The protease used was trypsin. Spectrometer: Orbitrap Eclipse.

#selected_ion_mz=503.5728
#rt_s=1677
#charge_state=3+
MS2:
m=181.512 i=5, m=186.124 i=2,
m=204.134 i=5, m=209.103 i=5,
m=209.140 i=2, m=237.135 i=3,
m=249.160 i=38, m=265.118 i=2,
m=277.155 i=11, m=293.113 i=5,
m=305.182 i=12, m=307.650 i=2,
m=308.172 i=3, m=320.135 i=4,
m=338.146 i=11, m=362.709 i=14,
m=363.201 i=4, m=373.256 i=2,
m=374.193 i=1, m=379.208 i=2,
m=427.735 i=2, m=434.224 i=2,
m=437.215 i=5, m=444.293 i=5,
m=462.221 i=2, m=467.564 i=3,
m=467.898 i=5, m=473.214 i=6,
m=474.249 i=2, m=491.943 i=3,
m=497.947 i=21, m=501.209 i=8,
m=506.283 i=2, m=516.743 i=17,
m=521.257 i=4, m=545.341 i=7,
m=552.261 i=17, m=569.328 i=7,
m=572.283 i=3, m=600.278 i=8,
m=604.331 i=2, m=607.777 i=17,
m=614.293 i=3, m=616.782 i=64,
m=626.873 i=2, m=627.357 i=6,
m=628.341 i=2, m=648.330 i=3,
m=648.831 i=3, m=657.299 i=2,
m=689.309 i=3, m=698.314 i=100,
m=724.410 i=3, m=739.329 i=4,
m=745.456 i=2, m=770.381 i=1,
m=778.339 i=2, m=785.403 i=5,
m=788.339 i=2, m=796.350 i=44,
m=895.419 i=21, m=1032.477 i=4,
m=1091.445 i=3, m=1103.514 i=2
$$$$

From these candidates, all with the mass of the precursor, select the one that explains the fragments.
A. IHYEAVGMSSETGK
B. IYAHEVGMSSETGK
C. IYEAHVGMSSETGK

C
How many b and y ions does each candidate match? 11 for A, 13 for B and 17 for C.

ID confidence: 0.99
Peak assignments:
698.314: y13^2+
616.782: y12^2+
796.350: y8
249.160: a2
895.419: y9
516.743: y10^2+
607.777: y12-H2O^2+
552.261: y11^2+
305.182: y3
338.146: internal-EAH
277.155: b2
501.209: internal-YEAH
204.134: y2
209.103: y4-NH3^2+
437.215: internal-EAHV
293.113: internal-YE
739.329: y7
1032.477: y10
320.135: internal-EAH-H2O
521.257: y5
237.135: internal-HV
614.293: b5
308.172: internal-AHV
689.309: y13-H2O^2+
1103.514: y11
265.118: internal-YE-CO
778.339: y8-H2O
209.140: internal-HV-CO
307.650: b5^2+
186.124: y2-H2O
434.224: y4
770.381: b7
Looks chimeric with: EQLKHESLTAVVR (3+), giving y3 373.256, y4 444.293, y5 545.341, y7 745.456